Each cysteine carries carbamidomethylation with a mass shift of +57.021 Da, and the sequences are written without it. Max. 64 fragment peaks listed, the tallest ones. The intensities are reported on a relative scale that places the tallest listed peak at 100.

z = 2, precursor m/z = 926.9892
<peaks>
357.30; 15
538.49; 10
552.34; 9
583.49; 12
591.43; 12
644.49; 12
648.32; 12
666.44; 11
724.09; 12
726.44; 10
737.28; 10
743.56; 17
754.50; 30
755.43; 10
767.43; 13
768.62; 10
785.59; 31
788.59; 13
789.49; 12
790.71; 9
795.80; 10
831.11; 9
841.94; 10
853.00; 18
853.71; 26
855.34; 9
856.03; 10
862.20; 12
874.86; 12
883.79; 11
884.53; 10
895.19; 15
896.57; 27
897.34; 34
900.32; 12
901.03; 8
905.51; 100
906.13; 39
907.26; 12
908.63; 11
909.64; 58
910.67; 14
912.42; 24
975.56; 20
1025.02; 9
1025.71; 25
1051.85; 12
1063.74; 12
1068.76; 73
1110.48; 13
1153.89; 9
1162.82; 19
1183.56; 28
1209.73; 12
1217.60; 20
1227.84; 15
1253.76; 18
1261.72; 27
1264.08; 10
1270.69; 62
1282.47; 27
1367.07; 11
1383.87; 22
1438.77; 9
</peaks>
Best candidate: LNELLSDPEVVNDPK(carb)K
Reliability: 0.85
Modifications: carbamylation on K15; Elemental formula: C80H133N21O29; Species: Bacillus subtilis; Stretches of unproven order: L1-E3, P8-V10, N12-D13, P14-K16
Annotation: b3 = 357.30 | b5 = 583.49 | y5 = 644.49 | y6-NH3 = 726.44 | y6 = 743.56 | b7-H2O = 767.43 | b7 = 785.59 | y9 = 1068.76 | y10 = 1183.56 | b11 = 1209.73 | y11-NH3 = 1253.76 | y11 = 1270.69 | y12 = 1383.87 | b13 = 1438.77

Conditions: Sample origin: Bacillus subtilis subsp. subtilis str. 168. Proteolysis: trypsin. MS/MS fragmentation: CID. The fragment scans are low resolution (about ±0.5 m/z).